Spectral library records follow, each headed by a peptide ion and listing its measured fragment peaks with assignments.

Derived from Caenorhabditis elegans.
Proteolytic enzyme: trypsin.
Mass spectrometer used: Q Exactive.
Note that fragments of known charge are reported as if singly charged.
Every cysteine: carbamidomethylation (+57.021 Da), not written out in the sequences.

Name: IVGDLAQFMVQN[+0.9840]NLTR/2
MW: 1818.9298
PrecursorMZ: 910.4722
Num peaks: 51
152.057 11
158.959 2
158.971 2
174.160 2
175.118 11 y1
185.129 3 internal LA
185.165 40 a2
213.160 27 b2
253.228 2
270.181 4 b3
272.124 22 internal VGD
275.080 32
286.140 14 internal GDL
300.161 2
347.134 2
357.176 16 internal GDLA
357.214 6 a4
385.208 37 b4
389.251 2 y3
399.224 2
428.254 2
438.143 19
456.246 17
485.236 4
498.293 3 b5
503.293 80 y4
538.379 2
569.330 4 b6
577.391 3
600.313 3 y5-H2O
601.300 2
617.313 4
618.321 43 y5
729.359 5 y6-NH3
746.380 47 y6
760.397 3
845.446 47 y7
859.454 2
976.489 68 y8
1082.540 3
1105.548 2 y9-H2O
1109.525 3
1123.559 84 y9
1234.620 100
1251.615 68 y10
1322.650 75 y11
1381.690 3
1435.733 17 y12
1545.768 3
1607.783 41 y14
1754.368 3
Probability correct: 0.95

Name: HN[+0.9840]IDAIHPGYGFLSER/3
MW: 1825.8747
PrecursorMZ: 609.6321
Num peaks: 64
147.113 4
149.044 9
155.081 10 internal PG
156.077 8
159.090 2
167.055 4
175.119 13 y1
185.165 4
207.088 2
209.442 1
213.160 1
221.085 9
225.042 13
227.040 1
229.117 1 internal N[+0.9840]I
234.123 23
235.144 2
239.095 21
241.092 8
248.106 2
248.191 1
248.584 2
253.093 10 b2
262.118 8
295.104 4
295.159 2
297.100 2
299.062 9
301.059 3
322.187 1 internal AIH
355.069 13
369.176 2
375.204 3
401.696 3 b7++
415.182 2 internal N[+0.9840]IDA
477.238 2 internal FLSE
504.274 2 y4
508.258 1
534.235 2 b5-H2O
552.241 4 b5
557.772 1
572.779 6 y10-H2O++
581.787 3 y10++
603.631 2 prec-H2O+++
637.334 7 a6
640.307 3
647.319 3 b6-H2O
665.325 32 b6
708.369 14 y6
778.393 2
788.395 4
802.383 3 b7
840.707 2
844.397 27
871.432 4 y7
928.450 20 y8
957.477 12
1020.528 2
1025.506 100 y9
1027.501 3
1162.563 5 y10
1689.811 11 y15
1768.073 3
1826.884 16 prec
Probability correct: 0.98